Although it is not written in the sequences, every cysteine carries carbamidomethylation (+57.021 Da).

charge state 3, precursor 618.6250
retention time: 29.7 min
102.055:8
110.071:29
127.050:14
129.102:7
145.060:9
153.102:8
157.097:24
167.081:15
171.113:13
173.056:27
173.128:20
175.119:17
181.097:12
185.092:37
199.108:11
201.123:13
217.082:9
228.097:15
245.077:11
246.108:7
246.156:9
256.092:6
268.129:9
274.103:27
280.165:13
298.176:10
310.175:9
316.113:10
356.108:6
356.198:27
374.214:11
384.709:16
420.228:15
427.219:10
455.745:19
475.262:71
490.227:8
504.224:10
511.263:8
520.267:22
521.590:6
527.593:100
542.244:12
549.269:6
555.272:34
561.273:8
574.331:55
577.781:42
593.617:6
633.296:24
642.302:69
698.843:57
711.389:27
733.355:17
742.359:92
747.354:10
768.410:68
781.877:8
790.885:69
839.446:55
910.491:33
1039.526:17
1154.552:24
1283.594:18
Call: GDTPSLEDEAAGHVTQAR (99%)
Mods: none
Molecular formula: C75H120N24O31
Mass error: -1.1 ppm
Intensity explained: 90%
Bonds covered: 16 of 17
Precursor neutral mass: 1852.853 Da
Order not shown by the fragments: G1-D2
Matched peaks:
102.055:8 "imm. E"
110.071:29 "imm. H"
127.050:14 "unassigned"
129.102:7 "unassigned"
145.060:9 "a(2)"
153.102:8 "unassigned"
157.097:24 "internal-PS-CO"
167.081:15 "internal-PS-H2O"
171.113:13 "internal-TP-CO"
173.056:27 "b(2)"
173.128:20 "internal-SL-CO"
175.119:17 "y(1)"
181.097:12 "internal-TP-H2O"
185.092:37 "internal-PS"
199.108:11 "internal-TP"
201.123:13 "internal-SL"
217.082:9 "internal-DT"
228.097:15 "unassigned"
245.077:11 "internal-ED"
246.108:7 "a(3)"
246.156:9 "y(2)"
256.092:6 "b(3)-H2O"
268.129:9 "unassigned"
274.103:27 "b(3)"
280.165:13 "internal-PSL-H2O"
298.176:10 "internal-PSL"
310.175:9 "unassigned"
316.113:10 "internal-DEA"
356.108:6 "unassigned"
356.198:27 "y(6)++"
374.214:11 "y(3)"
384.709:16 "y(7)++"
420.228:15 "y(8)++"
427.219:10 "internal-PSLE"
455.745:19 "y(9)++"
475.262:71 "y(4)"
490.227:8 "unassigned"
504.224:10 "unassigned"
511.263:8 "y(10)-H2O++"
520.267:22 "y(10)++"
521.590:6 "unassigned"
527.593:100 "y(15)+++"
542.244:12 "internal-PSLED"
549.269:6 "unassigned"
555.272:34 "unassigned"
561.273:8 "y(16)+++"
574.331:55 "y(5)"
577.781:42 "y(11)++"
593.617:6 "unassigned"
633.296:24 "y(12)-H2O++"
642.302:69 "y(12)++"
698.843:57 "y(13)++"
711.389:27 "y(6)"
733.355:17 "y(14)-H2O++"
742.359:92 "y(14)++"
747.354:10 "unassigned"
768.410:68 "y(7)"
781.877:8 "y(15)-H2O++"
790.885:69 "y(15)++"
839.446:55 "y(8)"
910.491:33 "y(9)"
1039.526:17 "y(10)"
1154.552:24 "y(11)"
1283.594:18 "y(12)"

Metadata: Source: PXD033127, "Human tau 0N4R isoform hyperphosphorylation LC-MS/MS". The sample analysed here came from Homo sapiens. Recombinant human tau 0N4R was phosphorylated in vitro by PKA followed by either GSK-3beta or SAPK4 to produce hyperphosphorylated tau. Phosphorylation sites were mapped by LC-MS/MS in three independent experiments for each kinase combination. The digesting enzyme was trypsin. Spectrometer: Q Exactive.